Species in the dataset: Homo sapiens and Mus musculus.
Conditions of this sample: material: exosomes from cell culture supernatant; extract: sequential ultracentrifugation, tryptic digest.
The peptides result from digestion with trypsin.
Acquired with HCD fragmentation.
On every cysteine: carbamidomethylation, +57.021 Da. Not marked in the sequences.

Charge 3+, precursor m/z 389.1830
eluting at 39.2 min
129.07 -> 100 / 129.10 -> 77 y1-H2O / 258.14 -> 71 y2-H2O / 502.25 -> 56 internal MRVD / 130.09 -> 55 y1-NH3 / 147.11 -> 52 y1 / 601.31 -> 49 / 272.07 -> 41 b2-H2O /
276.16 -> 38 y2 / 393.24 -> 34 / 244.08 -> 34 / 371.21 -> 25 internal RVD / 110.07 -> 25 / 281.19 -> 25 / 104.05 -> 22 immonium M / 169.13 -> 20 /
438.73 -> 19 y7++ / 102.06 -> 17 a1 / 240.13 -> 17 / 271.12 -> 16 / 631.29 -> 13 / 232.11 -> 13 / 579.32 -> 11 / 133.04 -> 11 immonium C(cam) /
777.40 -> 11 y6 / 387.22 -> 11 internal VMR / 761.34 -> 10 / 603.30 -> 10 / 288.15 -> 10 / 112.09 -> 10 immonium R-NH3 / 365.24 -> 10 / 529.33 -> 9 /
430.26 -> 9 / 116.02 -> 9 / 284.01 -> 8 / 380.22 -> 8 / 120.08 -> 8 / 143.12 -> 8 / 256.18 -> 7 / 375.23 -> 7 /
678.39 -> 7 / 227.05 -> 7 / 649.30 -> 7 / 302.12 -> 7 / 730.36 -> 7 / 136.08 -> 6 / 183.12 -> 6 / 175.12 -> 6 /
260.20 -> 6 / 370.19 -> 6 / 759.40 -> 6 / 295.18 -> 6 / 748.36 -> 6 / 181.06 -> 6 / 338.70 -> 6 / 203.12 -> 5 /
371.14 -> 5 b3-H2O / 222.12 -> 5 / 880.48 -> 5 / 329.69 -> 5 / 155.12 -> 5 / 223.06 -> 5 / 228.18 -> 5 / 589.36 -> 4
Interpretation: ECVMRVDEK (very strong, 99%)
Modified residues: only the fixed ones | Molecular formula: C46H80N14O17S2 | Explained intensity: 46% | Cleavages seen: 4 of 8 | Measured neutral mass: 1164.527 Da | Residues the ladder does not order: E1-C2, M4-D7
Apparently also in the isolation window: RVHPVSTMIK (3+, m/z 389.89): 256.18: b2, 260.20: y2, 393.24: b3, 579.32: y5, 589.36: b5, 678.39: y6